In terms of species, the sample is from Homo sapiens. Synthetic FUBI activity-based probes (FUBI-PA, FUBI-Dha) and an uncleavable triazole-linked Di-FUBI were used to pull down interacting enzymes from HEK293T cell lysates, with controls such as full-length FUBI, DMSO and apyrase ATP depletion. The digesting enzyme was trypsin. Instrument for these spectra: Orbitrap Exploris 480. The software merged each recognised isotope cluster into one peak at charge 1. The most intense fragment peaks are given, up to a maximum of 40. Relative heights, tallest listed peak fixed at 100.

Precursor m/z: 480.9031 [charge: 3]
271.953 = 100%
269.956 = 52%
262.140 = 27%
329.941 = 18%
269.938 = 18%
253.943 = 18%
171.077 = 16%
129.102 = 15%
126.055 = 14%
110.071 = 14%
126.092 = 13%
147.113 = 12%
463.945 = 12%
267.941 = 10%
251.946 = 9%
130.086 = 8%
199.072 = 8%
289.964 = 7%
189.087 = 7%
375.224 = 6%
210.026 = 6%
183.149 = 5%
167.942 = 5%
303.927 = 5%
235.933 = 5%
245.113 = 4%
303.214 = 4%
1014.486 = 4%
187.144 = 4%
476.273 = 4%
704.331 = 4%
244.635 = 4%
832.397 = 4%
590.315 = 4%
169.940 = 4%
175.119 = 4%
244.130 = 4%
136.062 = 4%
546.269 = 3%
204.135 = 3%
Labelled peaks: y1 at 147.113; y2 at 262.140; y3 at 375.224; y4 at 476.273; y5 at 590.315; y9 at 1014.486; y1-H2O at 129.102; y1-NH3 at 130.086; y2-H2O at 244.130; y2-NH3 at 245.113; b2-H2O at 199.072; b5-H2O at 546.269; b7-H2O at 704.331; a2 at 189.087; H immonium at 110.071
Proposed peptide: ESPLHGTQ(deam)NTIN(deam)K 70%; else ESPLHGTQN(deam)TIN(deam)K 25%